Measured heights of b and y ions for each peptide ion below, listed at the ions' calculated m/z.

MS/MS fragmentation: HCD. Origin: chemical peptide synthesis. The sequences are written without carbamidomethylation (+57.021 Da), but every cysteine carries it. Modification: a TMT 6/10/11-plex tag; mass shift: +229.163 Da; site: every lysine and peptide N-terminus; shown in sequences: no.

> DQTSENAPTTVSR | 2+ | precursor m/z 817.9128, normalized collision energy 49
- 175.119 6601 = y1
- 262.151 1800 = y2
- 345.197 9999 = b1
- 361.219 1000 = y3
- 462.267 600 = y4
- 473.256 3000 = b2
- 563.315 200 = y5
- 574.303 1899 = b3
- 660.367 700 = y6
- 661.335 1600 = b4
- 731.405 300 = y7
- 790.378 1999 = b5
- 845.448 400 = y8
- 904.421 2400 = b6
- 975.458 700 = b7
- 1061.522 200 = y10
- 1290.628 200 = y12

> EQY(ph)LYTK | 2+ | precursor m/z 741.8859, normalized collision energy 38
- 359.213 4899 = b1
- 376.276 9999 = y1
- 477.323 3601 = y2
- 487.271 2600 = b2
- 640.387 3300 = y3
- 730.301 3300 = b3
- 753.471 1800 = y4
- 843.385 2300 = b4
- 996.500 500 = y5
- 1006.448 1600 = b5
- 1107.496 800 = b6
- 1124.559 500 = y6

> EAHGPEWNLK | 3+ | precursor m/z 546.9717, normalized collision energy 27
- 284.158 800 = b3^2
- 312.669 1999 = b4^2
- 359.213 500 = b1
- 361.195 800 = b5^2
- 376.276 6201 = y1
- 395.245 400 = y4^2
- 425.716 9999 = b6^2
- 430.250 900 = b2
- 489.360 4699 = y2
- 508.292 2900 = y6^2
- 518.756 4399 = b7^2
- 536.803 4599 = y7^2
- 567.309 5898 = b3
- 575.778 7499 = b8^2
- 603.403 6298 = y3
- 605.333 200 = y8^2
- 624.330 2700 = b4
- 632.320 2600 = b9^2
- 640.851 300 = y9^2
- 789.482 2800 = y4
- 850.426 600 = b6
- 918.525 400 = y5
- 1072.599 100 = y7

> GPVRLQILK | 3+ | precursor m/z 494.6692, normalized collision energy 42
- 245.184 300 = y2^2
- 287.192 4799 = b1
- 320.211 2900 = b4^2
- 376.276 8900 = y1
- 376.753 300 = b5^2
- 384.244 900 = b2
- 440.782 2300 = b6^2
- 483.313 6401 = b3
- 489.360 9999 = y2
- 497.324 1300 = b7^2
- 500.347 1999 = y6^2
- 553.866 1200 = b8^2
- 598.408 1400 = y8^2
- 602.444 3601 = y3
- 639.414 300 = b4
- 730.502 1500 = y4
- 752.498 400 = b5
- 843.586 1200 = y5
- 880.557 300 = b6
- 993.641 300 = b7
- 1106.725 200 = b8

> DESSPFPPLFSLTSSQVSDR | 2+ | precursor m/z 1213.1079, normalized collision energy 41
- 175.119 7499 = y1
- 290.146 600 = y2
- 345.197 8798 = b1
- 377.178 1000 = y3
- 474.240 8500 = b2
- 476.246 1200 = y4
- 561.272 8100 = b3
- 604.305 1100 = y5
- 648.304 9999 = b4
- 691.337 1200 = y6
- 745.357 1899 = b5
- 767.399 900 = y14^2
- 778.369 1500 = y7
- 879.417 1600 = y8
- 892.425 6498 = b6
- 989.478 500 = b7
- 992.501 800 = y9
- 1079.533 1700 = y10
- 1199.615 300 = b9
- 1226.601 900 = y11
- 1339.685 400 = y12
- 1436.738 1500 = y13
- 1533.791 1800 = y14
- 1777.912 400 = y16

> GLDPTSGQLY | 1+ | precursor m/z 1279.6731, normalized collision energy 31
- 287.192 400 = b1
- 400.276 700 = b2
- 515.303 9999 = b3
- 612.355 200 = b4
- 713.403 700 = b5
- 765.378 500 = y7
- 800.435 600 = b6
- 857.457 600 = b7
- 985.515 2199 = b8
- 1098.599 1000 = b9

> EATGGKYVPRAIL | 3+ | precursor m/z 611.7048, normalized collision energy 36
- 359.213 2856 = b1
- 430.250 1428 = b2
- 501.803 3571 = b6^2
- 531.298 714 = b3
- 569.377 2142 = y5
- 583.335 6430 = b7^2
- 632.869 9999 = b8^2
- 651.908 714 = y10^2
- 681.395 714 = b9^2
- 702.432 1428 = y11^2
- 737.951 2856 = y12^2
- 831.509 1428 = y7

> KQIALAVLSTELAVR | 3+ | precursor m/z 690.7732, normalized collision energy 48
- 175.119 6201 = y1
- 274.187 800 = y2
- 294.218 2800 = b1^2
- 345.224 500 = y3
- 358.247 7699 = b2^2
- 414.789 7201 = b3^2
- 450.308 9999 = b4^2
- 458.309 2800 = y4
- 506.850 7900 = b5^2
- 542.368 7900 = b6^2
- 587.428 1500 = b1
- 591.902 3300 = b7^2
- 648.444 500 = b8^2
- 688.399 800 = y6
- 715.487 1500 = b2
- 742.484 600 = b10^2
- 775.431 2199 = y7
- 828.571 1100 = b3
- 888.515 1500 = y8
- 899.608 1300 = b4
- 987.583 900 = y9
- 1012.692 500 = b5
- 1058.620 1200 = y10
- 1083.729 700 = b6
- 1171.704 600 = y11
- 1242.742 800 = y12

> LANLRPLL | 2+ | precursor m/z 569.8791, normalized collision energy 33
- 342.239 3332 = y3
- 343.254 3332 = b1
- 399.263 9999 = b5^2
- 504.332 3332 = b7^2
- 528.334 1666 = b3
- 796.504 3332 = y7

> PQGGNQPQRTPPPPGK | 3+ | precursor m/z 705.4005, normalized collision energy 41
- 314.205 1200 = y4^2
- 362.731 1100 = y5^2
- 376.276 1300 = y1
- 411.258 900 = y6^2
- 433.297 700 = y2
- 455.282 1899 = b2
- 512.303 700 = b3
- 530.350 4699 = y3
- 569.324 1100 = b4
- 596.823 3601 = b9^2
- 627.403 9999 = y4
- 647.347 1800 = b10^2
- 652.388 700 = y10^2
- 683.367 2600 = b5
- 695.873 400 = b11^2
- 724.456 6801 = y5
- 744.399 1400 = b12^2
- 792.926 600 = b13^2
- 811.426 6699 = b6
- 821.508 5097 = y6
- 830.460 1000 = y14^2
- 894.489 500 = y15^2
- 922.556 600 = y7
- 1036.537 1300 = b8
- 1303.768 800 = y10

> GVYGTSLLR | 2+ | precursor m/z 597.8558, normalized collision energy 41
- 175.119 9999 = y1
- 287.192 3300 = b1
- 288.203 1000 = y2
- 386.260 3798 = b2
- 401.287 600 = y3
- 488.319 500 = y4
- 549.323 2400 = b3
- 589.367 600 = y5
- 606.345 2600 = b4
- 646.388 1400 = y6
- 707.393 3501 = b5
- 794.425 6801 = b6
- 809.452 1800 = y7
- 907.509 1800 = b7
- 908.520 1100 = y8

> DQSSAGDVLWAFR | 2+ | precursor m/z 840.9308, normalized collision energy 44
- 175.119 4499 = y1
- 322.187 800 = y2
- 345.197 4899 = b1
- 393.224 1000 = y3
- 473.256 1800 = b2
- 560.288 1400 = b3
- 561.291 100 = y10^2
- 579.304 700 = y4
- 647.320 1800 = b4
- 692.388 400 = y5
- 718.357 800 = b5
- 775.378 900 = b6
- 791.456 2600 = y6
- 890.405 9999 = b7
- 963.505 200 = y8
- 989.474 1600 = b8
- 1034.542 200 = y9
- 1102.558 600 = b9
- 1121.574 200 = y10
- 1208.606 200 = y11
- 1336.664 300 = y12

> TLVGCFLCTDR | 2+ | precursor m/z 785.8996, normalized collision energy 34
- 175.119 9999 = y1
- 290.146 400 = y2
- 331.218 3798 = b1
- 391.194 600 = y3
- 444.302 3501 = b2
- 543.370 3401 = b3
- 551.224 500 = y4
- 600.392 800 = b4
- 664.308 400 = y5
- 760.422 2099 = b5
- 811.377 600 = y6
- 907.491 2600 = b6
- 971.407 700 = y7
- 1020.575 1700 = b7
- 1028.429 3300 = y8
- 1127.497 1899 = y9
- 1180.606 500 = b8
- 1240.581 1899 = y10
- 1396.680 1800 = b10